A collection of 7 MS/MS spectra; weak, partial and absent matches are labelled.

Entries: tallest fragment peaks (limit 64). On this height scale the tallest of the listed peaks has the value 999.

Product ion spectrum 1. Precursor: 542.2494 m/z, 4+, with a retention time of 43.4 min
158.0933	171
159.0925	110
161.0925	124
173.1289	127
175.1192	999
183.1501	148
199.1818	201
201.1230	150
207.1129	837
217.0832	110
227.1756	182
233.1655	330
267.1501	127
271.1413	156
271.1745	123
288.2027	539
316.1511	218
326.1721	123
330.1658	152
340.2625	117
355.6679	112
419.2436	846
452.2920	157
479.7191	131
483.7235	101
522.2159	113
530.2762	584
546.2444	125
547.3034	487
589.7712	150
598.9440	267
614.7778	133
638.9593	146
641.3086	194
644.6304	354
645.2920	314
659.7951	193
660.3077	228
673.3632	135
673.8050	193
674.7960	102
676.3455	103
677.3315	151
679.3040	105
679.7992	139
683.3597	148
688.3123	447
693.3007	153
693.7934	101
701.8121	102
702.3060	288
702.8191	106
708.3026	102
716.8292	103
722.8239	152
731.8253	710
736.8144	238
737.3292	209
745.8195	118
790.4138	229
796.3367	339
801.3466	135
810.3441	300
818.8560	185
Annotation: no ion series assigned
First choice: unknown

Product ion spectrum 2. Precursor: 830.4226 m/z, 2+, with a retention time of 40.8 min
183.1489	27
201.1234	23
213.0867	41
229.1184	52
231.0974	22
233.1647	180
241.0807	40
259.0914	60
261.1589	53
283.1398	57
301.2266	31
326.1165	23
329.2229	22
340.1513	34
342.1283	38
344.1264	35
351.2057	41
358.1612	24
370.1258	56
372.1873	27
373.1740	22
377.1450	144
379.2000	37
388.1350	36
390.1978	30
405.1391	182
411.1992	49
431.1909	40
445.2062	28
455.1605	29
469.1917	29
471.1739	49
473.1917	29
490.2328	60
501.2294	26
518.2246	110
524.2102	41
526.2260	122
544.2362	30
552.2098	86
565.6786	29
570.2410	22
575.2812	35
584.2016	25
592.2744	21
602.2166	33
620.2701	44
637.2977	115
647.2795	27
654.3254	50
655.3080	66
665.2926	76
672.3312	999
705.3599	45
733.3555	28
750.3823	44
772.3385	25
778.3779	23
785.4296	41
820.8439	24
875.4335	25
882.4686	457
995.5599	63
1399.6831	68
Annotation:
m/z 390.1978: y3 +QDK
m/z 575.2812: y5 +GQ
m/z 672.3312: y6 +P
m/z 785.4296: y7 +I
m/z 882.4686: y8 +P
m/z 995.5599: y9 +I
m/z 1399.6831: y13
m/z 261.1589: b2 +FL
m/z 445.2062: b4 +SN(-nh3)
m/z 665.2926: b6 +GY
m/z 778.3779: b7 +I
m/z 875.4335: b8 +P
m/z 372.1873: y3-H2O
m/z 373.1740: y3-NH3
m/z 501.2294: y4-NH3
m/z 654.3254: y6-H2O
m/z 655.3080: y6-NH3
m/z 647.2795: b6-H2O
m/z 233.1647: a2
m/z 637.2977: a6
m/z 750.3823: a7
m/z 201.1234: internal LS
m/z 283.1398: internal PGQ
m/z 405.1391: internal SN(-nh3)GY
m/z 411.1992: internal PGQQ
m/z 431.1909: internal N(-nh3)GYI
m/z 526.2260: internal PGQQD
First choice: FLSN(-nh3)GYIPIPGQQDK
How sure: 0.70
Not ruled out: none close

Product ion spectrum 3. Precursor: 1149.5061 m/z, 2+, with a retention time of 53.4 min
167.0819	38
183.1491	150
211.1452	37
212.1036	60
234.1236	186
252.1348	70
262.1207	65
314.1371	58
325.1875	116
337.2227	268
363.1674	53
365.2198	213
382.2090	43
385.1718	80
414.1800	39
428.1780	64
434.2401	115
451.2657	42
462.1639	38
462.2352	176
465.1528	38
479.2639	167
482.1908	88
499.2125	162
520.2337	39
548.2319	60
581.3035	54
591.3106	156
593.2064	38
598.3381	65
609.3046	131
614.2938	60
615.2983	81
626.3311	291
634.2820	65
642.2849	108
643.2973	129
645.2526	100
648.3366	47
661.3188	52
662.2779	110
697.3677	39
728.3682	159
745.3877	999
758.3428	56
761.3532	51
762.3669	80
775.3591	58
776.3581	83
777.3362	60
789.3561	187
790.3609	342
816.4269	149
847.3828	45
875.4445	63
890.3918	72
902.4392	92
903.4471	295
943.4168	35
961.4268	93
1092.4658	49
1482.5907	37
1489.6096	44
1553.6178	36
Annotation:
m/z 591.3106: y5
m/z 648.3366: y6 +G
m/z 745.3877: y7 +P
m/z 816.4269: y8 +A
m/z 212.1036: b2 +NP
m/z 428.1780: b4 +TD
m/z 499.2125: b5 +A
m/z 662.2779: b6 +Y
m/z 775.3591: b7 +L
m/z 890.3918: b8 +D
m/z 961.4268: b9 +A
m/z 1092.4658: b10 +M
m/z 1482.5907: b13 +M(ox)NE
m/z 1553.6178: b14 +A
m/z 363.1674: y3-H2O
m/z 728.3682: y7-NH3
m/z 482.1908: b5-NH3
m/z 645.2526: b6-NH3
m/z 758.3428: b7-NH3
m/z 943.4168: b9-H2O
m/z 634.2820: a6
m/z 252.1348: internal PGP
m/z 314.1371: internal PTD
m/z 325.1875: internal PIN
m/z 365.2198: internal PGPI
m/z 382.2090: internal GPIN
m/z 385.1718: internal PTDA
m/z 462.1639: internal M(ox)NEA
m/z 479.2639: internal PGPIN
m/z 548.2319: internal PTDAY
m/z 626.3311: internal PGPINF
m/z 661.3188: internal PTDAYL
First choice: NPTDAYLDAMM(ox)NEAPGPINFT
How sure: 0.95
Not ruled out: none close
Elemental formula: C99H148N24O35S2; Monoisotopic mass: 2296.9980 Da; Bond coverage: 12 of 20; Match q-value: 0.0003; Protein match: Myosin regulatory light chain 12B (MYL12B, O14950)

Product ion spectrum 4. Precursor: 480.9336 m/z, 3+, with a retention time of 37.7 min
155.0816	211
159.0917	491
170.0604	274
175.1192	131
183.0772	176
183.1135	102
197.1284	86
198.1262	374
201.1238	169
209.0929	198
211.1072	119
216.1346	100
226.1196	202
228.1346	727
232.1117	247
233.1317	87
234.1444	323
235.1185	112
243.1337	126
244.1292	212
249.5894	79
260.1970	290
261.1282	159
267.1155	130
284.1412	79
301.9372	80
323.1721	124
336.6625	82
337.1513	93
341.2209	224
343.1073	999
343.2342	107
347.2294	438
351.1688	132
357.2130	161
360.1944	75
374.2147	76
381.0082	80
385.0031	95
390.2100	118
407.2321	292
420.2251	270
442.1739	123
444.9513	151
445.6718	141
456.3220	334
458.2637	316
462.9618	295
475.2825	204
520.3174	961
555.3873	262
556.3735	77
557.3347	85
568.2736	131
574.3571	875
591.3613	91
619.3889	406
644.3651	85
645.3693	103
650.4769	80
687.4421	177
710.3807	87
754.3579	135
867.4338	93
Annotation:
m/z 234.1444: y2 +SK
m/z 347.2294: y3 +L
m/z 475.2825: y4 +Q
m/z 574.3571: y5 +V
m/z 687.4421: y6 +I
m/z 244.1292: b2 +DK
m/z 357.2130: b3 +I
m/z 568.2736: b5 +N(-nh3)N
m/z 754.3579: b6 +W
m/z 867.4338: b7 +I
m/z 458.2637: y4-NH3
m/z 557.3347: y5-NH3
m/z 226.1196: b2-H2O
m/z 216.1346: a2
m/z 341.2209: internal IVQ
m/z 159.0917: Imm-W
First choice: DKIN(-nh3)NWIVQLSK
How sure: 0.35
Not ruled out: DKINN(-nh3)WIVQLSK [0.35]
Localization is not certain.

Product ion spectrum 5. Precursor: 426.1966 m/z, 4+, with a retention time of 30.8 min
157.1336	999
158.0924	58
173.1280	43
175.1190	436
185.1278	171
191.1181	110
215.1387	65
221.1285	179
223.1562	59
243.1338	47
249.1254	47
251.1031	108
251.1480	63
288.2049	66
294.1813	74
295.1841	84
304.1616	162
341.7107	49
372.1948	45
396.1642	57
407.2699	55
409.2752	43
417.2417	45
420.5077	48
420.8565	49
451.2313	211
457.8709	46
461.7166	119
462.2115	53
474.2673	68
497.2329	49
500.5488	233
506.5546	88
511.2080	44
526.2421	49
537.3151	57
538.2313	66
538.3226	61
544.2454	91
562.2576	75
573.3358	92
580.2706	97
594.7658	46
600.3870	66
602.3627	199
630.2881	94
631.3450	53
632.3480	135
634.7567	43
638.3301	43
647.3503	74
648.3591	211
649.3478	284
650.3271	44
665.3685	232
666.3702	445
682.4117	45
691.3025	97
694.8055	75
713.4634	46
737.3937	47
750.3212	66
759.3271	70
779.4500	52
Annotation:
m/z 175.1190: y1 +R
m/z 304.1616: y2 +E
m/z 451.2313: y3 +F
m/z 580.2706: y4 +E
m/z 594.7658: y9++
m/z 630.2881: y10++ +A
m/z 694.8055: y11++ +E
m/z 759.3271: y12++ +E
m/z 506.5546: y12+++
m/z 544.2454: y13+++ +L
m/z 185.1278: b2 +AL
m/z 497.2329: b9++
m/z 158.0924: y1-NH3
m/z 562.2576: y4-H2O
m/z 691.3025: y5-H2O
m/z 750.3212: y12-H2O++
m/z 157.1336: a2
m/z 215.1387: internal LE-CO
m/z 243.1338: internal LE
First choice: ALEEALEAKEEFER with a calcium ion in place of two protons (+37.947 Da); the site is not settled
How sure: 0.90
Not ruled out: none close
Protein match: Myosin-10 (MYH10, P35580)

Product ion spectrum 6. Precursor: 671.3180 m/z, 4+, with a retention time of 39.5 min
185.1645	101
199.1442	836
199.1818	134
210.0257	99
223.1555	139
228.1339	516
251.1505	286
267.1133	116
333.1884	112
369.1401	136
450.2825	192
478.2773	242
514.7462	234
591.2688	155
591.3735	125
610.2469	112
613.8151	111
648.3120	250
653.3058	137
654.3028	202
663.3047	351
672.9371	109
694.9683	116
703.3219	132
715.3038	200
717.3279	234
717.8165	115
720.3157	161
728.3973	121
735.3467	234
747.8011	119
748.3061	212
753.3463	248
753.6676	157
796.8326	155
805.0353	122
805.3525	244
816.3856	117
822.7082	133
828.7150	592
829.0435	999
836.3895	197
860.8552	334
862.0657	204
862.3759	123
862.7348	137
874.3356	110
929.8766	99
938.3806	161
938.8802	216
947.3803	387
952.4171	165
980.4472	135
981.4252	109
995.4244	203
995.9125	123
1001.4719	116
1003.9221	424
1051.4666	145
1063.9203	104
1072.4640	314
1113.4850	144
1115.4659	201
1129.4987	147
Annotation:
m/z 648.3120: y6
m/z 735.3467: y7 +S
m/z 836.3895: y8 +T
m/z 980.4472: y10 +GS
m/z 1051.4666: y11 +A
m/z 747.8011: y14++ +FE(ca)E
m/z 947.3803: y18++
m/z 1003.9221: y19++ +L
m/z 1072.4640: y20++ +H
m/z 715.3038: y20+++
m/z 805.0353: y23+++ +GVL
m/z 828.7150: y24+++ +A
m/z 199.1442: b2 +VV
m/z 816.3856: b15++
m/z 717.3279: y7-H2O
m/z 938.3806: y18-H2O++
m/z 938.8802: y18-NH3++
m/z 995.4244: y19-NH3++
m/z 228.1339: internal VAG
m/z 748.3061: y14++ 13C
m/z 829.0435: y24+++ 13C
First choice: VVAGVLHLGNIDFEEAGSTSGGC(cam)NLK and a calcium ion in place of two protons (+37.947 Da), position not fixed by the fragments
How sure: 0.40
Not ruled out: none close

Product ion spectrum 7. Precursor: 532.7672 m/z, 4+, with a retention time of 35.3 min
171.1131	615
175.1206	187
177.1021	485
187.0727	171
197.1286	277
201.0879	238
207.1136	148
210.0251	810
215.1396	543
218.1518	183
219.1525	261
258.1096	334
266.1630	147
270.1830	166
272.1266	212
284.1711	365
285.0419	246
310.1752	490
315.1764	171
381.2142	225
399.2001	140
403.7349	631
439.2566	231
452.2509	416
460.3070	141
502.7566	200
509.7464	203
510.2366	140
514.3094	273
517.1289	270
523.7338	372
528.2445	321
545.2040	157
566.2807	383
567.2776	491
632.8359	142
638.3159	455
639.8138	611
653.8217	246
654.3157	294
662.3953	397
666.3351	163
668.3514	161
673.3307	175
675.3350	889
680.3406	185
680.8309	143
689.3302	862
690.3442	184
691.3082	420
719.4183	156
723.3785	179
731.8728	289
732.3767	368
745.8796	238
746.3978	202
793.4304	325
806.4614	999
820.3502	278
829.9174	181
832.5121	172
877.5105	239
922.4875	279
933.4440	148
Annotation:
m/z 310.1752: y2 +YK
m/z 381.2142: y3 +A
m/z 452.2509: y4 +A
m/z 567.2776: y5 +D
m/z 638.3159: y6 +A
m/z 523.7338: b8++
m/z 689.3302: b11++ +LFA
m/z 745.8796: b12++ +I
m/z 215.1396: a2
m/z 258.1096: internal ADA
First choice: ELYERPPHLFAIADAAYK with an aluminium ion in place of three protons (+23.958 Da) (unlocalised)
How sure: 0.40
Not ruled out: none close

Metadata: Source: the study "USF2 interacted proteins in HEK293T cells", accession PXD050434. Species of origin: Homo sapiens. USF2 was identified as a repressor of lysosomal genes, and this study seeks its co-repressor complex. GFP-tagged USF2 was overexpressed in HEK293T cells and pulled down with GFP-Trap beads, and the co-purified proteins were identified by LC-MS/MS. Recorded for this sample: strain: HEK293T; material: cells; genotype: overexpression of GFP-USF2; treatment: GFP-Trap pull-down (bait GFP-USF2); extract: GFP-Trap eluate. Protease for the digest: trypsin. The instrument in this experiment was Orbitrap Exploris 240; ions were fragmented by HCD.